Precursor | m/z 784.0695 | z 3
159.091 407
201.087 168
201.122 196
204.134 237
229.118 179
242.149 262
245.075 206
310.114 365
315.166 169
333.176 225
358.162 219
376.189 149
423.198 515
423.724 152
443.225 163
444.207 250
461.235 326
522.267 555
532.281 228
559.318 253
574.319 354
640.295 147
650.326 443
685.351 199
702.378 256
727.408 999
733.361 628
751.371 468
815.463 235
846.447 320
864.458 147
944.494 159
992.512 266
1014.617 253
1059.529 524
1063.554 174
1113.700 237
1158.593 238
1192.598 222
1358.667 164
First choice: (carb)-EHLVQTLQAEVDELQIQEGK
Estimated confidence: 90%
Elemental formula: C100H164N28O37; Calculated mass: 2349.1812 Da; Matched intensity: 80%; Bond coverage: 17 of 19; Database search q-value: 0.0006; Source protein: Golgin A3 (Golga3, D3ZLD5); Species: Rattus norvegicus; Measured neutral mass: 2349.187 Da
Fragment annotation: 201.087 = int AE, 201.122 = int EV-CO, 204.134 = y2, 229.118 = int EV, 242.149 = int LQ, 245.075 = int DE, 310.114 = b2, 315.166 = y3-H2O, 333.176 = y3, 358.162 = int DEL, 376.189 = b6²⁺, 423.198 = b3, 423.724 = b7-H2O²⁺, 443.225 = y4-H2O, 444.207 = y4-NH3, 461.235 = y4, 522.267 = b4, 532.281 = b9²⁺, 574.319 = y5, 650.326 = b5, 685.351 = y6-NH3, 702.378 = y6, 733.361 = b6-H2O, 751.371 = b6, 815.463 = y7, 846.447 = b7-H2O, 864.458 = b7, 944.494 = y8, 992.512 = b8, 1059.529 = y9, 1063.554 = b9, 1158.593 = y10, 1192.598 = b10, 1358.667 = y12

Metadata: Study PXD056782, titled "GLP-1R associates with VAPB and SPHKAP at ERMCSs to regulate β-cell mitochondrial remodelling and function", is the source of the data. Sample source (organism): Rattus norvegicus. The study asks how the activated GLP-1 receptor in pancreatic beta cells links to mitochondrial remodelling. Anti-FLAG co-immunoprecipitates from rat INS-1 832/3 cells stably expressing SNAP/FLAG-tagged human GLP-1R were analysed by label-free LC-MS/MS to define receptor interactors under vehicle versus brief agonist stimulation. The sample: material: beta cell line (insulinoma cells); extract: anti-FLAG co-immunoprecipitate, on-bead tryptic digest. Digestion protease: trypsin. Instrument = Q Exactive; fragmentation = HCD.